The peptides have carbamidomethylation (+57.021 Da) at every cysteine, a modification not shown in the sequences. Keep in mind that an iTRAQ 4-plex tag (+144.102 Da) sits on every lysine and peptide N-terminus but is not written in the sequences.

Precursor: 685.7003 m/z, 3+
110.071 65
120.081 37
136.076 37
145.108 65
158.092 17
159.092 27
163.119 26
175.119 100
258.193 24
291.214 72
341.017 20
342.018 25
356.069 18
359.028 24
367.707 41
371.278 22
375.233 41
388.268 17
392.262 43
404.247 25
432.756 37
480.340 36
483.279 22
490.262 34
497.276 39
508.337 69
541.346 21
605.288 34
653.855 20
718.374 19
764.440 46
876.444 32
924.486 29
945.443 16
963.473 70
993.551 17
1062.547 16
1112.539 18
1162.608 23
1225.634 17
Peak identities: immonium H 110.071 | cleaved tag 145.108 | y1-NH3 158.092 | y1 175.119 | b1 258.193 | b2 371.278 | y3 375.233 | b6(2+) 404.247 | b7(2+) 432.756 | a3 480.340 | y4 490.262 | b8(2+) 497.276 | b3 508.337 | y5 605.288 | y6 718.374 | y8 876.444 | y9 963.473 | b8 993.551 | y10 1062.547
Assignment: ILHIEGGEVSGTIDDSIR
Reliability: 99%
Modified residues: only the fixed ones | Molecular formula: C85[13C]3H147N24[15N]O31 | Monoisotopic mass: 2054.0766 Da | Mass error: +1.2 ppm | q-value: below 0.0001 | Order not shown by the fragments: I4-G6, G11-T12, S16-I17

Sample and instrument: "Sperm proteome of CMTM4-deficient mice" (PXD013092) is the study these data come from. The sample originates from Mus musculus. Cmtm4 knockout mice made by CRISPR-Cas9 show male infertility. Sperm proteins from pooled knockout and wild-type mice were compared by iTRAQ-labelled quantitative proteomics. Sample details: material: sperm; itraq mix: Cmtm4 knockout and wild type. The digesting enzyme was trypsin. Note that the instrument was Q Exactive.